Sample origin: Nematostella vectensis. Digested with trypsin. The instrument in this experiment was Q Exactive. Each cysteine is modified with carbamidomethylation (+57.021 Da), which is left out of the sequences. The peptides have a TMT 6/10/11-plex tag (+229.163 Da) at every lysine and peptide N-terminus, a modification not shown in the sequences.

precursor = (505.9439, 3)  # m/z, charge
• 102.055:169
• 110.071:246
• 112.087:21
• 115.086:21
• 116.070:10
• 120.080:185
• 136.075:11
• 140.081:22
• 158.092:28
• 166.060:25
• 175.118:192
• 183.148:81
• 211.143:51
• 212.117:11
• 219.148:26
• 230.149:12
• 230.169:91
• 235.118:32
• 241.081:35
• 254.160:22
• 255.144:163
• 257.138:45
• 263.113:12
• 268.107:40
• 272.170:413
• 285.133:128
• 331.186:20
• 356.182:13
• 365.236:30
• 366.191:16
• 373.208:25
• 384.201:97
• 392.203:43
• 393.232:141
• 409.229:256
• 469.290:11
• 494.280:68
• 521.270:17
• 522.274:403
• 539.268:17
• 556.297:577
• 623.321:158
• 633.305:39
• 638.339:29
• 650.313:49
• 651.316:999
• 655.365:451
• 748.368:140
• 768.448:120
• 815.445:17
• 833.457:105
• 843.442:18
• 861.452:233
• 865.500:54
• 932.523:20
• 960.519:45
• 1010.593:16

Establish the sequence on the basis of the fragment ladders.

In neutral form, the 3+ precursor at m/z 505.9439 has a mass of 1514.810 Da.

y ladder, starting at 19.018 for water plus a proton, read from the C-terminus:
y1 175.118: +156.100 = R
y2 272.170: +97.052 = P
y3 409.229: +137.059 = H
y4 556.297: +147.068 = F
y5 655.365: +99.068 = V
y6 768.448: +113.083 = L/I
y7 865.500: +97.052 = P
End of the y ladder to MH+: 650.32 = unidentified residues

The b series goes from the N-terminus, and its starting value is a proton (1.007):
b1 393.232: +392.225 = Y with the terminal +229.16
b2 522.274: +129.042 = E
b3 651.316: +129.042 = E
b4 748.368: +97.052 = P
b5 861.452: +113.084 = L/I
b6 960.519: +99.067 = V

So the match is YEEPLVFHPR, and its mass works out to 1514.808 Da. The ladders do not distinguish L from I.

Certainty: 99%
Annotation: b3 651.316; y4 556.297; y5 655.365; y2 272.170; b2 522.274; y3 409.229; immonium H 110.071; b5 861.452; y1 175.118; immonium F 120.080; immonium E 102.055; y2-17 255.144; a3 623.321; b1 393.232; b4 748.368; int FH 285.133; y6 768.448; a5 833.457; int VFH 384.201; whole tag 230.169; int PL-28 183.148; a2 494.280; y7 865.500; int PL 211.143; b6 960.519; int FH-28 257.138; y3-17 392.203; b3-18 633.305; int HP 235.118; a1 365.236; y5-17 638.339; y1-17 158.092; y2-18 254.160; immonium R-17 112.087; a6 932.523; b5-18 843.442; y4-17 539.268; immonium Y 136.075